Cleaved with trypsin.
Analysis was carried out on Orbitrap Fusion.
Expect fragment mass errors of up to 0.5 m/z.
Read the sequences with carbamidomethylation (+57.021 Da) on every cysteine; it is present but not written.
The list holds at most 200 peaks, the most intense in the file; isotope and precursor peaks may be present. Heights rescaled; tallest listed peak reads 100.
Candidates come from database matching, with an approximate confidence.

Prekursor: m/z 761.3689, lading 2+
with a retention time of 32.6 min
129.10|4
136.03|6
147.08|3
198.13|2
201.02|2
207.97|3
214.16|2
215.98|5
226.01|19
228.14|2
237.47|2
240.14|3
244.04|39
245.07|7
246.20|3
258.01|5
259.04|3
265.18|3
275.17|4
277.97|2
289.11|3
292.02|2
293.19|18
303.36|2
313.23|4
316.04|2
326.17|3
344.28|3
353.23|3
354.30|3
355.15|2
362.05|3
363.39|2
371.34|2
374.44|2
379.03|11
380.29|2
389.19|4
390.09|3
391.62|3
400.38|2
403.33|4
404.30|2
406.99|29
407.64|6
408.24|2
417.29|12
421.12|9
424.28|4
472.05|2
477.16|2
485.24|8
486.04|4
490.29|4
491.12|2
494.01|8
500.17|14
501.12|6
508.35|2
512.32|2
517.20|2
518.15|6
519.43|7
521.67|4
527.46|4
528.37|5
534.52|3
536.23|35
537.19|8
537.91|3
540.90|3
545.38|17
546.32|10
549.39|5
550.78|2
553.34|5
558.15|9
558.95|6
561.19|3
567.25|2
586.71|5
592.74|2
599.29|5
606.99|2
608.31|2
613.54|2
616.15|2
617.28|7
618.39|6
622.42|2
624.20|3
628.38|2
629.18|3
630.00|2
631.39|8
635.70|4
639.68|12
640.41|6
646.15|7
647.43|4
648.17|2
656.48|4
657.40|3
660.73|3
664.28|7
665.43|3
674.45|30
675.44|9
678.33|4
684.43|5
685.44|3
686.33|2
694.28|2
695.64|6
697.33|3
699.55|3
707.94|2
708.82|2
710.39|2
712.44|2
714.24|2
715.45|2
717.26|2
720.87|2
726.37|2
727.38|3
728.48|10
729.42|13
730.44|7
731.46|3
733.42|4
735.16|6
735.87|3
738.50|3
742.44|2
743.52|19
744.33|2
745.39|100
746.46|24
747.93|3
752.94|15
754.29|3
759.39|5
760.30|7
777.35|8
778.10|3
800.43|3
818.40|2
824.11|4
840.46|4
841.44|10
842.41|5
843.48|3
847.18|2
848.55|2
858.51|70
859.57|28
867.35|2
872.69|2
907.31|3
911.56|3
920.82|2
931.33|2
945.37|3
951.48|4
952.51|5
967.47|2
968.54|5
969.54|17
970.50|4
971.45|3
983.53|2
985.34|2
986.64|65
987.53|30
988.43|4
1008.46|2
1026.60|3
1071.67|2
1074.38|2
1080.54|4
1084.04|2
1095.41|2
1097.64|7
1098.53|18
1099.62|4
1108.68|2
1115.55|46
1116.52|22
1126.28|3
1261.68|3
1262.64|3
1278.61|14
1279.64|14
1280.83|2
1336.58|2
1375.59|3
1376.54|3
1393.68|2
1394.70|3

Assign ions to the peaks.
b8 (858.51), b9 (986.64), b10 (1115.55), y4 (536.23), b9 iso1 (987.53), b8 iso1 (859.57), b10 iso1 (1116.52), b7 (743.52), b10-17 (1098.53), b9-17 (969.54), a4 (417.29), b8-17 (841.44), b5 (558.15), y4 iso1 (537.19), b10-18 (1097.64), b9-18 (968.54), b8-17 iso1 (842.41), b9-17 iso1 (970.50), b10-17 iso1 (1099.62), b8-18 (840.46), y11 (1261.68), y1 (147.08), y7-18 (818.40), b7 iso1 (744.33)

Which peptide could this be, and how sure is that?
MEPSIKGDQEM(+15.99)LK
Certainty: 0.99

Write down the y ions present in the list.
y1, y4 and y11.

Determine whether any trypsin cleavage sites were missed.
Yes: after K6 (1 in all).

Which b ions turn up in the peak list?
b5, b7, b8, b9 and b10.

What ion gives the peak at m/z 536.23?
m/z 536.23 represents y4, namely the last 4 residues (EMLK), charge 1+.